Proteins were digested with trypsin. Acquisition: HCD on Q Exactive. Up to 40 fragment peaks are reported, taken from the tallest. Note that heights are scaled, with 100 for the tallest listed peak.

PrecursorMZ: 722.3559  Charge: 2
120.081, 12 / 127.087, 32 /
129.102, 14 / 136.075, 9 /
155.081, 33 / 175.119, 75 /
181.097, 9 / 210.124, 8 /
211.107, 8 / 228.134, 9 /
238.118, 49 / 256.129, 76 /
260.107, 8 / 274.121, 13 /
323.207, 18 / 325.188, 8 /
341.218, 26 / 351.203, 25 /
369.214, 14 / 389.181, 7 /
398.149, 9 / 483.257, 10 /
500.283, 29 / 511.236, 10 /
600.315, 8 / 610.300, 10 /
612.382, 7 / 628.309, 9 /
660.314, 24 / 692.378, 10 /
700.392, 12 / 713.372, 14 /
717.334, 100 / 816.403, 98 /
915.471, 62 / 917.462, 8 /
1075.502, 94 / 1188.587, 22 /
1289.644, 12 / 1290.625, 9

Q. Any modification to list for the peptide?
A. Yes, record carbamidomethylation on C5 and carbamidomethylation on C9.

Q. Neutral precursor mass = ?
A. The value is 1442.697 Da, the product of (m/z − 1.00728) and 2.

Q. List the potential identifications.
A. GPTLC(+57.02)VVGC(+57.02)PLDR
Chance of being right: 0.99

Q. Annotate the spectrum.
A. {"127.087": "a2", "155.081": "b2", "175.119": "y1", "228.134": "a3", "238.118": "b3-H2O", "256.129": "b3", "260.107": "internal-C(+57.02)V", "274.121": "internal-LC(+57.02)", "341.218": "a4", "351.203": "b4-H2O", "369.214": "b4", "483.257": "y4-NH3", "500.283": "y4", "511.236": "b5-H2O", "600.315": "a6", "610.300": "b6-H2O", "628.309": "b6", "660.314": "y5", "717.334": "y6", "816.403": "y7", "915.471": "y8", "1075.502": "y9", "1188.587": "y10", "1289.644": "y11"}

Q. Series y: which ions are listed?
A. y1, y4, y5, y6, y7, y8, y9, y10 and y11.

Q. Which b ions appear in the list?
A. b2, b3, b4 and b6.

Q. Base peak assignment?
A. m/z 717.334: y6, the last 6 residues (GCPLDR), charge 1+.